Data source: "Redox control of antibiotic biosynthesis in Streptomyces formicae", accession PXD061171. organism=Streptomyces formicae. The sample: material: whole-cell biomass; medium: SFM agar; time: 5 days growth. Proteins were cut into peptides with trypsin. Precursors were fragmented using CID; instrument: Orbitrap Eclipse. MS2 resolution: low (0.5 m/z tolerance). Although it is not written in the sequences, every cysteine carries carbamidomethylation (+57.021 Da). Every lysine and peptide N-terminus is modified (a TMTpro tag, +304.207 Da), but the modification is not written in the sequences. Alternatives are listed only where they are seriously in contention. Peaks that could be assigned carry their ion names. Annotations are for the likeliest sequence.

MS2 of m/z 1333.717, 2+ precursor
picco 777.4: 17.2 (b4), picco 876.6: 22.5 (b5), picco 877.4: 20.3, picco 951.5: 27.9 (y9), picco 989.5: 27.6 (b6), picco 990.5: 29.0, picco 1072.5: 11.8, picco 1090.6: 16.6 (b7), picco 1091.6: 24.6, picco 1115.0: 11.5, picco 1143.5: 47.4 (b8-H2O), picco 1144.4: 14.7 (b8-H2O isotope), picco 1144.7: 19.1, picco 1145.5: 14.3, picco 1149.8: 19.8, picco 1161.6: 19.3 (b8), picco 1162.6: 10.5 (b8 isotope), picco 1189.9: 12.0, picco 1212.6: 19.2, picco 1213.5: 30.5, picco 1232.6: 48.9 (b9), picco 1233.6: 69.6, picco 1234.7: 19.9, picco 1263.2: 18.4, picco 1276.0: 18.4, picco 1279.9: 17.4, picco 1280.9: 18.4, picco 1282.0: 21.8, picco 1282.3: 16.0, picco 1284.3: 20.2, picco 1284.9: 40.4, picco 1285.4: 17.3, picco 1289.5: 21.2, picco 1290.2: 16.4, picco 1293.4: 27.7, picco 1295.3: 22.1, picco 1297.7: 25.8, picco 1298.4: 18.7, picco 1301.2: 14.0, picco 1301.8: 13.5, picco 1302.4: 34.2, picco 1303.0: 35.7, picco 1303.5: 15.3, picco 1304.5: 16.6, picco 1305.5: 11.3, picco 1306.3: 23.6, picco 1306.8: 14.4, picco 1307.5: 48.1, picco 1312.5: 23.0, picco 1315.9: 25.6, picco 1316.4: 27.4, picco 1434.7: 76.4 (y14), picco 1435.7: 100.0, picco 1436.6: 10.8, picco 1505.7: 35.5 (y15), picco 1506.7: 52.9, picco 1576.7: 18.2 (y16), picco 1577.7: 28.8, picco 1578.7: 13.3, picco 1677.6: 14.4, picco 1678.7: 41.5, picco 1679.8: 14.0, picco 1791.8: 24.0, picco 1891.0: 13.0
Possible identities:
1. LTEEVLTAAPGLTDAVSAAYVDR 0.90
Elemental formula: C111[13C]7H193N27[15N]2O40; Share of listed intensity explained: 24%; Cleavages seen: 7 of 22; From protein: Dimethylglycine N-methyltransferase (KY5_7985c, A0A291QND0); Position in protein: 231-253; Organism: Streptomyces formicae; Order not shown by the fragments: L1-E4, P10-D14, A15-R23